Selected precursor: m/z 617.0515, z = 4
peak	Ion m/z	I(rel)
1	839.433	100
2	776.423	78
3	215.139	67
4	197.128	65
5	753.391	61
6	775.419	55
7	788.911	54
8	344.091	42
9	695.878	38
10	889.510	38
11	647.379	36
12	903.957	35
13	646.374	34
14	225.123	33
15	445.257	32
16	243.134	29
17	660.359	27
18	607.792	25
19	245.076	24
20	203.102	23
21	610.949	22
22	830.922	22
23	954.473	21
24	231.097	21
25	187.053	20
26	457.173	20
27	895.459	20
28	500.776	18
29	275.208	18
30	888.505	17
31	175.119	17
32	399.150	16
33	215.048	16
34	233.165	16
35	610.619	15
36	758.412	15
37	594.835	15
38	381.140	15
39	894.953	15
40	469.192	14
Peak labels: 197.128: y5+++, 594.835: y10++, 660.359: y11++, 695.878: y12++, 753.391: y13++, 788.911: y14++, 839.433: y15++, 903.957: y16++, 954.473: y17++, 243.134: b2+, 830.922: y15-NH3++, 894.953: y16-H2O++, 225.123: b2-H2O+, 469.192: b4-H2O+, 215.139: a2+, 203.102: int(TE-CO), 231.097: int(TE), 245.076: int(ED), 895.459: y16-H2O++ 13C
Best hit: ELEDATETADAMNRE[Methyl]VSSLKNK
Posterior probability: 20%
Alternatives: ELEDATETADAMNREVSSLK[Methyl]NK (confidence 10%); ELEDATETADAMNR[Methyl]EVSSLKNK (confidence 10%)

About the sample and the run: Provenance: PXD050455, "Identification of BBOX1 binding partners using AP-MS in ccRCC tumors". The sample is from Homo sapiens. Experimental condition: material: cell-derived xenograft tumor; extract: HA-agarose immunoprecipitate, tryptic digest. Protein digestion was performed with trypsin. Instrument: Q Exactive HF; fragmentation: HCD.